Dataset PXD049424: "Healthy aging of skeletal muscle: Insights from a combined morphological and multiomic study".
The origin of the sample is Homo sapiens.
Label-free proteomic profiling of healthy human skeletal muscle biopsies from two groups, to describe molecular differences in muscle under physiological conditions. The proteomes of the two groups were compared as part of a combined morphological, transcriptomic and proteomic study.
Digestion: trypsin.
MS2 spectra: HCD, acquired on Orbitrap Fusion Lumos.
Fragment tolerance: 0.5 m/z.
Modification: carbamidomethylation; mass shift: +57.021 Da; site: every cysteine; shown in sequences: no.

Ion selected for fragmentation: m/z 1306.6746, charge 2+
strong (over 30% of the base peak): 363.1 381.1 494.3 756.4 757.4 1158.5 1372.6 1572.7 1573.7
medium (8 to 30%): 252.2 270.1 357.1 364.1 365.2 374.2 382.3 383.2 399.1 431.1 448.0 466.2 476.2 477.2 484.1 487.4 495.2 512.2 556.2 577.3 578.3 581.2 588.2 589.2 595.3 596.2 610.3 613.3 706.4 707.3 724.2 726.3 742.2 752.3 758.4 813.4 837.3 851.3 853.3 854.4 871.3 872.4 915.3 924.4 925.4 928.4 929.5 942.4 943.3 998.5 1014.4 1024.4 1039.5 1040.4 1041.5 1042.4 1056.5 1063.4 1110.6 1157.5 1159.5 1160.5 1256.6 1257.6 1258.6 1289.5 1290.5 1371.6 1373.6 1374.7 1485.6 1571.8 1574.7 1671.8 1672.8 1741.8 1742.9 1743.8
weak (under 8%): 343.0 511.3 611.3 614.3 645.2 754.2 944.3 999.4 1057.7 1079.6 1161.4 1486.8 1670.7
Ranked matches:
* EPATITEEAVSIDVTQGDPATLQVK [98%]
Molecular formula: C112H186N28O43
Theoretical neutral mass: 2611.3229 Da
Precursor error: +4.5 ppm
Explained intensity: 40%
Bond coverage: 16 of 24
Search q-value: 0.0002
Protein match: Titin (TTN, Q8WZ42)
Protein's organism: Homo sapiens
Measured neutral mass: 2611.335 Da
Explained peaks:
| m/z | ion |
|---|---|
| 756.4 | y7 |
| 494.3 | b5-H2O |
| 381.1 | b4-H2O |
| 1158.5 | y22²⁺ |
| 595.3 | b6-H2O |
| 1371.6 | y13 |
| 928.4 | y9 |
| 1157.5 | y11 |
| 1571.8 | y15 |
| 871.3 | b8 or y8 |
| 374.2 | y3 |
| 487.4 | y4 |
| 924.4 | b9-H2O |
| 512.2 | b5 |
| 929.5 | y9 iso1 |
| 942.4 | b9 |
| 495.2 | b5-H2O iso1 |
| 1041.5 | b10 |
| 854.4 | y8-NH3 |
| 270.1 | a3 |
| 724.2 | b7-H2O |
| 588.2 | y5 |
| 925.4 | b9-H2O iso1 |
| 382.3 | b4-H2O iso1 |
| 1256.6 | y12 |
| 1039.5 | y10-NH3 |
| 853.3 | b8-H2O |
| 1042.4 | b10 iso1 |
| 357.1 | y3-NH3 |
| 613.3 | b6 |
| 742.2 | b7 |
| 399.1 | b4 |
| 1056.5 | y10 |
| 1741.8 | b17 or y17 |
| 1040.4 | y10-NH3 iso1 |
| 1670.7 | y16 |